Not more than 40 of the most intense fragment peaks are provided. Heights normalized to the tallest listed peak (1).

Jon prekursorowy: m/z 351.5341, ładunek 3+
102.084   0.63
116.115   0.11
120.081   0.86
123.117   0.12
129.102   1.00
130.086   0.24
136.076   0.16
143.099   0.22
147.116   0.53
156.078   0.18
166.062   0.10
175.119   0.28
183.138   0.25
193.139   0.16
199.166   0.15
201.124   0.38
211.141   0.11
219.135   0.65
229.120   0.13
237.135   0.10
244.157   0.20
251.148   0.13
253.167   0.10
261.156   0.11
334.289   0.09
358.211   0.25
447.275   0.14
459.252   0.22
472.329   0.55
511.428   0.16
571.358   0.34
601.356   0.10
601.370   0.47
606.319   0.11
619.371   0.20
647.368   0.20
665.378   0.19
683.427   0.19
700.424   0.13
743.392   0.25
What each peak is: {"y(2) +NK": 261.156, "y(3) +P": 358.211, "y(4) +T": 459.252, "y(5) +F": 606.319, "y(6) +H": 743.392, "b(2) +PL": 211.141, "b(4) +VH": 447.275, "y(1)-H2O": 129.102, "y(1)-NH3": 130.086, "imm(F)": 120.081}
Sequence: PLVHFTPNK
P(correct): 99%
PTMs: none
Calculated mass: 1051.5815 Da
Mass error: -0.9 ppm
Cleavages seen: 6 of 8
Measured neutral mass: 1051.580 Da

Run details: The digesting enzyme was trypsin.